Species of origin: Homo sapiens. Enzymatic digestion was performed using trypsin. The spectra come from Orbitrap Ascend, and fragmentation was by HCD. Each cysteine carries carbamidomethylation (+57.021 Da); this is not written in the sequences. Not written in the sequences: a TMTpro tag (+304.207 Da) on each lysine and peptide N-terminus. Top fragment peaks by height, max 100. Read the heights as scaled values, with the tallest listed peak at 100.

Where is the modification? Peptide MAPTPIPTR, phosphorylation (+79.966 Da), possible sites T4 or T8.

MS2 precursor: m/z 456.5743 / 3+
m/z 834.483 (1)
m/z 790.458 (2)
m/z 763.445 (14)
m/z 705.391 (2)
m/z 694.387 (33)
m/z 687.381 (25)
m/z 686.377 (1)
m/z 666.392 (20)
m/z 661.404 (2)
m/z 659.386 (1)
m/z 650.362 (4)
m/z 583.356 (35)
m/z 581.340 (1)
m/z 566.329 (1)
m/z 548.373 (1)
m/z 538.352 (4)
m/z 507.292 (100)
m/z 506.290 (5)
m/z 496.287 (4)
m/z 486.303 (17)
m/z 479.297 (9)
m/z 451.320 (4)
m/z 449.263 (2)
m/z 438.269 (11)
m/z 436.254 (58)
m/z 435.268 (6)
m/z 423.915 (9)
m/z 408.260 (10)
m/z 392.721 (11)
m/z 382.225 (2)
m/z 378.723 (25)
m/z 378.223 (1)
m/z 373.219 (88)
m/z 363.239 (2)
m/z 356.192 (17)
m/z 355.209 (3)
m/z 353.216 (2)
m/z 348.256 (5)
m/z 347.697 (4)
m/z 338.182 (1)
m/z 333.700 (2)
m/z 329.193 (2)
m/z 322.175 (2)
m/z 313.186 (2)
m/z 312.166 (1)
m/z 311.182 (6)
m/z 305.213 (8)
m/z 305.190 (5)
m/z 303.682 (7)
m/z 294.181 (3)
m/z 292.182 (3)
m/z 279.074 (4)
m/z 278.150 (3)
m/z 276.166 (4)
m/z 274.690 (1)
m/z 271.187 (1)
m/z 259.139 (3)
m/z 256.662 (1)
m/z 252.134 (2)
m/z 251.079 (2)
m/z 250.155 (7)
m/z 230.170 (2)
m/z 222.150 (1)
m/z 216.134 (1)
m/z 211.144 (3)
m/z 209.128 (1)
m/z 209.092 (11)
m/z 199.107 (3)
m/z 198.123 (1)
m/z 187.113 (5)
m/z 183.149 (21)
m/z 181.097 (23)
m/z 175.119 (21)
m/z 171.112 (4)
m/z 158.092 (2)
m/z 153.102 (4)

y3 at 373.219, y4 at 486.303 and y5 at 583.356 can be explained by T4 but not by T8. T4 bears the modification, and the peptide is MAPT(ph)PIPTR.

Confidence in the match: 99%
Fragment ions: b2 507.29, y3 373.22, b1 436.25, y5 583.36, b4-H3PO4 687.38, PT-H2O internal 181.10, y1 175.12, PI-CO internal 183.15, y6-H3PO4 666.39, y3-NH3 356.19, y4 486.30, y7-H3PO4 763.45, a1 408.26, parent-H3PO4^3 423.92, a2 479.30, cleaved tag 305.21, y3^2 187.11, PT-CO internal 171.11, PT(ph) internal 279.07, y2 276.17, y5^2 292.18, y3-H2O 355.21, y2-NH3 259.14, PI internal 211.14, PT internal 199.11, y6-H3PO4^2 333.70, y1-NH3 158.09, y7-H3PO4^2 382.23, PT(ph)-CO internal 251.08, y8-H3PO4 834.48, y5-NH3 566.33